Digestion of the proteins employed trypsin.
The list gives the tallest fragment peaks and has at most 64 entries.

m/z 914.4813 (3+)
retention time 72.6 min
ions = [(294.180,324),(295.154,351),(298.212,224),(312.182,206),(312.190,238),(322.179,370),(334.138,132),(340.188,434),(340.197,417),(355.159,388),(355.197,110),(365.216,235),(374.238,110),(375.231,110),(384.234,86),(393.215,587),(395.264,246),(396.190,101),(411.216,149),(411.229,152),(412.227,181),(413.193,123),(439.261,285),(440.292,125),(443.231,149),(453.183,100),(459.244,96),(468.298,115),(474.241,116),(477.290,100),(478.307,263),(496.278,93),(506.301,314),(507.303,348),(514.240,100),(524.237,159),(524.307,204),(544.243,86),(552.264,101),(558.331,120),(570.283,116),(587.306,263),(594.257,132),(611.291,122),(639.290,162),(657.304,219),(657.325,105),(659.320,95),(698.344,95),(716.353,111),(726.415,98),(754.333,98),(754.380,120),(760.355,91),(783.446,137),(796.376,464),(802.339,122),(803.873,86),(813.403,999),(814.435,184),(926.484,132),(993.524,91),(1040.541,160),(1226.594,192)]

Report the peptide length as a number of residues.
23 residues.

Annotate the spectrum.
y2-NH3+ (295.154); LAI internal (298.212); y2+ (312.182); a3+ (312.190); b3-H2O+ (322.179); FGE internal (334.138); b3+ (340.188); KPE internal (355.197); b4-H2O+ (393.215); PLAI internal (395.264); b4+ (411.229); QFH internal (413.193); y3+ (459.244); b5-H2O+ (506.301); b5+ (524.307); y4-NH3+ (570.283); y4+ (587.306); PEQFH internal (639.290); y5-H2O+ (698.344); y5+ (716.353); b7+ (783.446); y6-NH3+ (796.376); y6+ (813.403); y7+ (926.484); y8+ (1040.541); y10+ (1226.594)

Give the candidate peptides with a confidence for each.
EPLAIMKPEIVFFGENLPEQFHR - secure

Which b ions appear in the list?
b3, b4, b5 and b7.